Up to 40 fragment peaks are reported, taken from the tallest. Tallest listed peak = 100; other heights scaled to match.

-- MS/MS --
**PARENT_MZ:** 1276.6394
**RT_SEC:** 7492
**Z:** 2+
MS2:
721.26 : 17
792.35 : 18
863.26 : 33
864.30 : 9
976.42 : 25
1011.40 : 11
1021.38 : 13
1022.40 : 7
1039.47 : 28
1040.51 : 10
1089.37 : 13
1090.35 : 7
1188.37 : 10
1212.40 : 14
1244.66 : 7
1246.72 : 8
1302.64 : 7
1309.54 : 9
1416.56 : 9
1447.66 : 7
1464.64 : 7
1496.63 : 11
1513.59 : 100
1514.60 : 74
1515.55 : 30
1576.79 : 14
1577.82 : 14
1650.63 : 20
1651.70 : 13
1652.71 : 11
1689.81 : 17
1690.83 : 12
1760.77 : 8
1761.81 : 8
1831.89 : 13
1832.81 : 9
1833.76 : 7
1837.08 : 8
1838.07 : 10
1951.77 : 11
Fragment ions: y6 at 721.26, y7 +A at 792.35, y8 +A at 863.26, y9 +L at 976.42, y10 +L at 1089.37, y11 +V at 1188.37, y12 +N at 1302.64, y13 +N at 1416.56, y14 +P at 1513.59, y15 +H at 1650.63, y17 +DW at 1951.77, b9 at 1039.47, b14 at 1576.79, b15 +L at 1689.81, b16 +A at 1760.77, b17 +A at 1831.89, y14-NH3 at 1496.63, b9-H2O at 1021.38, a9 at 1011.40, y8 M+1 at 864.30, b9-H2O M+1 at 1022.40, b9 M+1 at 1040.51, y10 M+1 at 1090.35, y14 M+1 at 1514.60, b14 M+1 at 1577.82, y15 M+1 at 1651.70, b15 M+1 at 1690.83, b16 M+1 at 1761.81, b17 M+1 at 1832.81
Best hit: STVLSLDWHPNNVLLAAGSC[Carbamidomethyl]DFK[Label:13C(6)15N(2)] 0.99
Mods: carbamidomethylation on C20 and a heavy SILAC label on K23; Calculated monoisotopic mass: 2551.2621 Da; Share of listed intensity explained: 82%; Backbone bonds with an ion: 11 of 22; Observed mass: 2551.264 Da

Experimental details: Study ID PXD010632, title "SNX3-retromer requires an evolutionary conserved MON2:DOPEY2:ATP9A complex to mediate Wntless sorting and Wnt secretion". The sample material stems from Homo sapiens. Cleaved with trypsin. MS/MS on LTQ Orbitrap Velos, fragmentation by CID. Fragment m/z values are accurate only to about 0.5.